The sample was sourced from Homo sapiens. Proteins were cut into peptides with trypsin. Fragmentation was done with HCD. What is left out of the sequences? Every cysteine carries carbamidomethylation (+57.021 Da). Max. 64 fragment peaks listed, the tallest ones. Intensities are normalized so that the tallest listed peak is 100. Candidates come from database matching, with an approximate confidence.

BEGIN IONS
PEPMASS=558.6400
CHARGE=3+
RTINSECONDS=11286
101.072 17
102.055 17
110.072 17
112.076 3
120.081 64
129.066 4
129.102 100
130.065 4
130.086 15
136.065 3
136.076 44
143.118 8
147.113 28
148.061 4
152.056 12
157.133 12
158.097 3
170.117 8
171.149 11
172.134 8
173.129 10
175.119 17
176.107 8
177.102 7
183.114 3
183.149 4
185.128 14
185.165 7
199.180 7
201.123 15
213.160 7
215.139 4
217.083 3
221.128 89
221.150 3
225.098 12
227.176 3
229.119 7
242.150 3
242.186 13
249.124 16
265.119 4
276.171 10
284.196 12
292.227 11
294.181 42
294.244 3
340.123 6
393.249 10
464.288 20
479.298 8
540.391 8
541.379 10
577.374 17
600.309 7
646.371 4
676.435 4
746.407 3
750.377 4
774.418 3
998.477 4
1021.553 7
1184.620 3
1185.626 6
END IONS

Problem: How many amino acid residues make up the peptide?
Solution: A total of 14 residues.

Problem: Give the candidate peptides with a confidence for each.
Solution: TFLKYSEEVLAVFK
Chance of being right: 90%

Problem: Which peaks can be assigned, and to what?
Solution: {"147.113": "y1", "294.181": "y2", "393.249": "y3", "464.288": "y4", "577.374": "y5", "676.435": "y6", "1021.553": "y9", "1184.620": "y10", "249.124": "b2", "998.477": "b8", "129.102": "y1-H2O", "130.086": "y1-NH3", "276.171": "y2-H2O", "221.128": "a2", "157.133": "int LA-CO", "185.128": "int LA", "185.165": "int VL-CO", "201.123": "int EV-CO", "213.160": "int VL", "217.083": "int SE", "229.119": "int EV", "242.186": "int LK", "284.196": "int VLA", "102.055": "imm E", "120.081": "imm F", "136.076": "imm Y"}

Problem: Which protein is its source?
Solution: THO complex subunit 1 (THOC1, Q96FV9), residues 259 to 272.